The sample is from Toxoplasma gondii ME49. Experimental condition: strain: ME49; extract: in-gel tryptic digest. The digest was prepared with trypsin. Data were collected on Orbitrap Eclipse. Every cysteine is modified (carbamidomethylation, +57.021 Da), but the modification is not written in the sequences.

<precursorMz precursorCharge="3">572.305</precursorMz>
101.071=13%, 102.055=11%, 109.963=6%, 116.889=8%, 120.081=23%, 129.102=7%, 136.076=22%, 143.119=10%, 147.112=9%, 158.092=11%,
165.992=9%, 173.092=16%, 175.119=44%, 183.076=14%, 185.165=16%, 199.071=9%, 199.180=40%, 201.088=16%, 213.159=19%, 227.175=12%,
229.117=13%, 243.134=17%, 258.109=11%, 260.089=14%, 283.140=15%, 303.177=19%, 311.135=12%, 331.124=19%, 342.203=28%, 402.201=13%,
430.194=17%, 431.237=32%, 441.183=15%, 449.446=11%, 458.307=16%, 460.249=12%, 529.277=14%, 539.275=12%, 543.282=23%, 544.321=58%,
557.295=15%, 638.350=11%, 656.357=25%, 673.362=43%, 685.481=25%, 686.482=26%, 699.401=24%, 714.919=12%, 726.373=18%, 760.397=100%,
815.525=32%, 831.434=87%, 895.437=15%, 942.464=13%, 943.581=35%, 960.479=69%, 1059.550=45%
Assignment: LLSGDAVVEASELQQR (prob. 0.99)
Backbone bonds with an ion: 11 of 15
Taxon: Toxoplasma gondii
Stretches of unproven order: S3-A6
Fragment annotation: y1 175.119 | y2 303.177 | y3 431.237 | y4 544.321 | y5 673.362 | y6 760.397 | y7 831.434 | y8 960.479 | y9 1059.550 | b2 227.175 | b6 557.295 | b7 656.357 | y1-17 158.092 | y8-18 942.464 | b6-18 539.275 | b7-18 638.350 | a2 199.180 | internal-EA-28 173.092 | internal-EA-18 183.076 | internal-EA 201.088 | internal-VE 229.117 | internal-EL 243.134 | internal-SGD 260.089 | internal-SGDA 331.124 | Imm-Q 101.071 | Imm-E 102.055